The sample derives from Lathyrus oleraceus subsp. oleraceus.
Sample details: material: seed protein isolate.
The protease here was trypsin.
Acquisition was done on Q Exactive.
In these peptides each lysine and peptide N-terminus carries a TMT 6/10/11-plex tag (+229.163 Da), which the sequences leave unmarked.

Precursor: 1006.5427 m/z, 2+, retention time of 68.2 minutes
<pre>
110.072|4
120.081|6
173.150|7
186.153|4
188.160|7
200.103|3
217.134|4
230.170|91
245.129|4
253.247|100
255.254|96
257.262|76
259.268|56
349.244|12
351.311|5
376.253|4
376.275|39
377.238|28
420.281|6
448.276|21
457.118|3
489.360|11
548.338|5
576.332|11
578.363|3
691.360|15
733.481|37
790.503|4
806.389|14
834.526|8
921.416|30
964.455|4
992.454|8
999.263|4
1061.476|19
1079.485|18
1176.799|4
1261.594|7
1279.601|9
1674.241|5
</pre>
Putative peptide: FAQDDDASVTPFLK
Confidence in the match: secure, 99%
PTMs: only the fixed ones; Calculated mass: 2011.0668 Da; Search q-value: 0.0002; Source protein: Uncharacterized protein (KIW84_058437, A0A9D4X7D9); Position in protein: 265-278; Protein's organism: Pisum sativum; Neutral mass: 2011.071 Da
Explained peaks: intact tag 230.17, y1 376.28, y4 733.48, b6 921.42, b1 377.24, b2 448.28, b8-H2O 1061.48, b8 1079.49, b4 691.36, b5 806.39, a1 349.24, b3 576.33, y2 489.36, b10 1279.60, b7 992.45, y5 834.53, b10-H2O 1261.59, imm(F) 120.08, a2 420.28, a3 548.34, a7 964.46